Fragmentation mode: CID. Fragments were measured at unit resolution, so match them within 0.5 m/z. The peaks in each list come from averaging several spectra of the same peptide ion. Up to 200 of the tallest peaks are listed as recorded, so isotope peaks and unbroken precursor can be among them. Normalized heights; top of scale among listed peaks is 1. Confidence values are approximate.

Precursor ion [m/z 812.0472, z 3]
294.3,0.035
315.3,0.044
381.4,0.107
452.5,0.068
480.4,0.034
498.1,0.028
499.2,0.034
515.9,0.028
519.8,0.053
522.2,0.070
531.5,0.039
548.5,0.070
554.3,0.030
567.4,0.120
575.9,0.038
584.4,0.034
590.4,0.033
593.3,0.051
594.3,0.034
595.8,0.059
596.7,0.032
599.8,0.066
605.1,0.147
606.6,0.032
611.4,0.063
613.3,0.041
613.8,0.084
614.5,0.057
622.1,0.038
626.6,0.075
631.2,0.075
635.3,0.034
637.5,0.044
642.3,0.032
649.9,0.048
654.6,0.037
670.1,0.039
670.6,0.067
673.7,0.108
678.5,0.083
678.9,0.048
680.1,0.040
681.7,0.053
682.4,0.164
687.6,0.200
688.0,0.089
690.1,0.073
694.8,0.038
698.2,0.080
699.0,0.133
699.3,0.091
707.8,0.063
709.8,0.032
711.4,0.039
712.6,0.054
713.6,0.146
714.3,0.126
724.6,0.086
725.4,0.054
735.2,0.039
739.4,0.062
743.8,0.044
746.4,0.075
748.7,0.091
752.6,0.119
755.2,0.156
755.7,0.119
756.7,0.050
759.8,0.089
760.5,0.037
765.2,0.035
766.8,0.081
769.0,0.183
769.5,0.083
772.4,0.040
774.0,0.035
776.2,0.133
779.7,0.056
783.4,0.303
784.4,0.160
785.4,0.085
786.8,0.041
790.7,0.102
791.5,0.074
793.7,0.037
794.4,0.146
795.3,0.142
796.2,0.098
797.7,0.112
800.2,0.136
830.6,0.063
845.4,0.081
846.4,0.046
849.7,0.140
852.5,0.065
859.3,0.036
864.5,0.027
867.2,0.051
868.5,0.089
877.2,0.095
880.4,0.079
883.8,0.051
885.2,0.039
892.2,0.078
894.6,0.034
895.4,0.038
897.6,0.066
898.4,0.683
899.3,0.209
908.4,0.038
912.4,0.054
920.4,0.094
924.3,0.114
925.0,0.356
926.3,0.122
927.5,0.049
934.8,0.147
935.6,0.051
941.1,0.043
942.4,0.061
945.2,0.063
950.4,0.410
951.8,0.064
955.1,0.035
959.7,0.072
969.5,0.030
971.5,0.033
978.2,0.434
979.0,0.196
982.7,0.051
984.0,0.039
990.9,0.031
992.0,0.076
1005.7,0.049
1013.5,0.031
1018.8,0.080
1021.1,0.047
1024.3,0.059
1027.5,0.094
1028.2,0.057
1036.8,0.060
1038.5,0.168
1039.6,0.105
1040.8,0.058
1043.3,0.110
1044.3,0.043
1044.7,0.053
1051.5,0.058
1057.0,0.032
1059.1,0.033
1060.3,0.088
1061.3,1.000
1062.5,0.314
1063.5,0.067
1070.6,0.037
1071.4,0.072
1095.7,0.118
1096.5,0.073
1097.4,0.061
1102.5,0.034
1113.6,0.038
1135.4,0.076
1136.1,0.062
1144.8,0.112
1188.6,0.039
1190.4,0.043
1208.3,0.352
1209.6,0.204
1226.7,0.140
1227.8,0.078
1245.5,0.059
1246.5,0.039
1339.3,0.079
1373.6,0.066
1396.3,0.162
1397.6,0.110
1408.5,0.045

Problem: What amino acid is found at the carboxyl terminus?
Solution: K = lysine.

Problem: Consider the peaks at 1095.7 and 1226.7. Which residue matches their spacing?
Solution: Observed difference: 131.0. Matching residue: methionine (M). Residue mass: 131.0.

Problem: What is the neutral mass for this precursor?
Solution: 2433.120 Da, calculated as (m/z − 1.00728) × 3.

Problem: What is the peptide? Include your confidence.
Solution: {"WKGPDDLLLGMFYDTDDASFK": "99%"}

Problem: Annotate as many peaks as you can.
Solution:
y3: 381.4
y5: 567.4
b11^2: 613.8
b12-18^2: 678.5
y6: 682.4
b12^2: 687.6
y12^2: 699.0
b6: 699.3
y13^2: 755.2
b13-18^2: 759.8
b13^2: 769.0
y7: 783.4
y7 13C: 784.4
b7-18: 794.4
b15^2: 877.2
y8: 898.4
y8 13C: 899.3
b16^2: 934.8
b18^2: 1027.5
b9: 1038.5
b9 13C: 1039.6
y9-18: 1043.3
y9-18 13C: 1044.3
y19^2: 1060.3
y9: 1061.3
y9 13C: 1062.5
b10: 1095.7
b10 13C: 1096.5
b20^2: 1144.8
y10: 1208.3
b11: 1226.7
b11 13C: 1227.8
b12: 1373.6

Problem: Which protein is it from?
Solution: CD302 antigen (Cd302, Q5FVR3), residues 81 to 101.

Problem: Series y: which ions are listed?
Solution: y3, y5, y6, y7, y8, y9, y10, y12, y13 and y19.

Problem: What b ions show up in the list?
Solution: b6, b9, b10, b11, b12, b13, b15, b16, b18 and b20.